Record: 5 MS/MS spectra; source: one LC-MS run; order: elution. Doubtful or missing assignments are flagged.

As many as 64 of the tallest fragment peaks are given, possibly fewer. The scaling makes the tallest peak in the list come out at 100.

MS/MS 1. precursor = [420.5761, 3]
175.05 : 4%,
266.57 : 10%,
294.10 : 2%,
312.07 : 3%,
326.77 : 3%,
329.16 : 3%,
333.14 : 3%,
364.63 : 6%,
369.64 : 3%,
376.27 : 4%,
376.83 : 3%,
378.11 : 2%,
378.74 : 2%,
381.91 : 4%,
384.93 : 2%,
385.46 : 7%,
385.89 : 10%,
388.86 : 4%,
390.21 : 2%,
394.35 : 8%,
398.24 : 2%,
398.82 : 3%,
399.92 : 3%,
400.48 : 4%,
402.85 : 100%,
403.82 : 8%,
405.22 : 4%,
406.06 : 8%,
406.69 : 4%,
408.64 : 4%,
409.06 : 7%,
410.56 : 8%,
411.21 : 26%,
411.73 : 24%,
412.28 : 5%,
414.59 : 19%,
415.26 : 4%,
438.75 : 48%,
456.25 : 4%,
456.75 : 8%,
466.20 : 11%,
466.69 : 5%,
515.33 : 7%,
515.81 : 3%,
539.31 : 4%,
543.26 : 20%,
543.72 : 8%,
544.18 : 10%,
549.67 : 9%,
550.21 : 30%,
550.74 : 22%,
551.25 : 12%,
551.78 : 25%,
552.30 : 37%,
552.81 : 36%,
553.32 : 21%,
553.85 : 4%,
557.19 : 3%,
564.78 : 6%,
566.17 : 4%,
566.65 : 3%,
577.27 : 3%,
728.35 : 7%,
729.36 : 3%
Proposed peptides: {"(tmtpro)-ARPSGASPGR": 0.40, "something unlisted": 0.60}
Peak assignments:
175.05: y1+
266.57: b2++
329.16: y3+
376.27: b1+
466.20: b7++
543.26: b9++
728.35: y8+
729.36: y8+ M+1

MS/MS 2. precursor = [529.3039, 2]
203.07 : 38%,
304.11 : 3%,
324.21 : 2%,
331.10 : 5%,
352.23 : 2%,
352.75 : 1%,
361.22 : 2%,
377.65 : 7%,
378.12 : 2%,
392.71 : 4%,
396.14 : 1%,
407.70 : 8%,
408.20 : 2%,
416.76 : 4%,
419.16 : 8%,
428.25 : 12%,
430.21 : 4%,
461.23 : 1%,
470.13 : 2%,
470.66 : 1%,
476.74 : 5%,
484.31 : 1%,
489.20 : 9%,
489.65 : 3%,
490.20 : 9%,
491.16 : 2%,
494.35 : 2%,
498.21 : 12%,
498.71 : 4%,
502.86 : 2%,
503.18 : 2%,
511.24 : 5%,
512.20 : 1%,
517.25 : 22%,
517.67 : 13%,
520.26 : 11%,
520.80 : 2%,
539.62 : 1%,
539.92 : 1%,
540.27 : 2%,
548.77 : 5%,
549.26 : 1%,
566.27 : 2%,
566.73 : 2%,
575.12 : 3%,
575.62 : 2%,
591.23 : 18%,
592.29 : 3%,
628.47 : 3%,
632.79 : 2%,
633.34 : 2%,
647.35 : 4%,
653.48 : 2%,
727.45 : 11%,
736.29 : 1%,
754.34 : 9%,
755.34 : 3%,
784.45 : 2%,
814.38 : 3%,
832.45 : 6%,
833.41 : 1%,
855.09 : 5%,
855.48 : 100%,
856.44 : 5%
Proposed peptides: no peptide assigned

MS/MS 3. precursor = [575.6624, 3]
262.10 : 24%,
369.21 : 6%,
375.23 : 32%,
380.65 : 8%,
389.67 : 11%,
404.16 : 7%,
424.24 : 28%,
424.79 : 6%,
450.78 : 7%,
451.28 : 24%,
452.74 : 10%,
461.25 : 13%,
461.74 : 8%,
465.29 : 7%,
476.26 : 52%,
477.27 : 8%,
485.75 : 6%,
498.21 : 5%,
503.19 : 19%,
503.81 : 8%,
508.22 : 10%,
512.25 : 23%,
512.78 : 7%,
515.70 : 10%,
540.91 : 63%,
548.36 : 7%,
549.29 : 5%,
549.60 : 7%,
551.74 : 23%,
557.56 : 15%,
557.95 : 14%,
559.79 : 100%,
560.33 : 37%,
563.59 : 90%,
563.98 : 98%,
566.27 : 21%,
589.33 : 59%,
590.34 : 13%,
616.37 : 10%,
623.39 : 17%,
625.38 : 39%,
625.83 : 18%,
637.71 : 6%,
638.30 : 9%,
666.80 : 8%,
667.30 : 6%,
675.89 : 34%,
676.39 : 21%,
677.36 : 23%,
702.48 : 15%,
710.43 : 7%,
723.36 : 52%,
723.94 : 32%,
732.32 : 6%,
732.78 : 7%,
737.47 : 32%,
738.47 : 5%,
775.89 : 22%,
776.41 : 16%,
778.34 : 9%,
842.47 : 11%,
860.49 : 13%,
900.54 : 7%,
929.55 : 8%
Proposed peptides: {"(tmtpro)-AVSRAESIREFR": 0.80, "something unlisted": 0.20}
Peak assignments:
404.16: y6++
451.28: y3+
503.19: b7++
559.79: b8++
625.83: y10++
638.30: b9++
702.48: b10++ or y5-H2O+
775.89: b11++
900.54: b6-H2O+

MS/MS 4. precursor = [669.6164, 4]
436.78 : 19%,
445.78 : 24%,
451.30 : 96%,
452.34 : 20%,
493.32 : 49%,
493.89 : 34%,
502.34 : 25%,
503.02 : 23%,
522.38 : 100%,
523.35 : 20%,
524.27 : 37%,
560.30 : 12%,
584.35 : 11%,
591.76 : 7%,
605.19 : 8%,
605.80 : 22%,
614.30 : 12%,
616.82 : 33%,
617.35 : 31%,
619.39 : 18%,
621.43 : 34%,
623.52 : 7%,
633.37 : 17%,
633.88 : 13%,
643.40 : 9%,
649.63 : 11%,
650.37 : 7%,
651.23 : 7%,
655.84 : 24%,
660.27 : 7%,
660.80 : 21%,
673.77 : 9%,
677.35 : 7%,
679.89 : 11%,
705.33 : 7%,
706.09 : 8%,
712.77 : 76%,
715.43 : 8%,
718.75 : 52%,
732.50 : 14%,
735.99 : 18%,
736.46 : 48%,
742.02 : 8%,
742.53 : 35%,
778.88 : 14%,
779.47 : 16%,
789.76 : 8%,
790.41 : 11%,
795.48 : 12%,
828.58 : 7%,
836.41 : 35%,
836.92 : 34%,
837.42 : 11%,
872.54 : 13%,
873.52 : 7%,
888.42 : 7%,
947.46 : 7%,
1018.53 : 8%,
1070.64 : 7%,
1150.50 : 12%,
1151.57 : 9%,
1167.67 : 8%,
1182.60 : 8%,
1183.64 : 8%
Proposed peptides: none found

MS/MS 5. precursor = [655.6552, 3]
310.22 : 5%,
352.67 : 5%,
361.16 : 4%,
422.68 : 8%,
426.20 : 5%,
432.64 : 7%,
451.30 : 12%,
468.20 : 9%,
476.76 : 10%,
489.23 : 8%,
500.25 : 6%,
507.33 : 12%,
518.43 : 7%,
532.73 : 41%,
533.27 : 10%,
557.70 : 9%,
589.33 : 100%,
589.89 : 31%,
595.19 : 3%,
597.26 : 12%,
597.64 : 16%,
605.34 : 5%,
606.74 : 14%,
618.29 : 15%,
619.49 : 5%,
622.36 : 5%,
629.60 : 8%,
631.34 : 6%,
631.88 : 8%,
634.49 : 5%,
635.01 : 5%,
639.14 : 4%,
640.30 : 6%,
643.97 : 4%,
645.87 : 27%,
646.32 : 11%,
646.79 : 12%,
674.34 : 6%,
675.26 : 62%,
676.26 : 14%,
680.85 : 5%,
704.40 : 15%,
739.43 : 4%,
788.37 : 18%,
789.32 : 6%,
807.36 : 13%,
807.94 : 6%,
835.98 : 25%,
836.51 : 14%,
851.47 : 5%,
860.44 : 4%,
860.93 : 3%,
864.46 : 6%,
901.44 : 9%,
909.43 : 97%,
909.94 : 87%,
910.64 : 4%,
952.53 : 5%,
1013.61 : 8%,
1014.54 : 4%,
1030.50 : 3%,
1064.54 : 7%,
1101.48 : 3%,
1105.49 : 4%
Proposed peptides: unassigned

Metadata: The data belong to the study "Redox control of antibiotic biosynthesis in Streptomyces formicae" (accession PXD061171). The sample was sourced from Streptomyces formicae. Conditions of this sample: material: whole-cell biomass; medium: SFM agar; time: 5 days growth. Protein digestion was performed with trypsin. Fragmentation by CID; spectra measured on Orbitrap Eclipse. Fragment masses are of low resolution, good to about 0.5 m/z.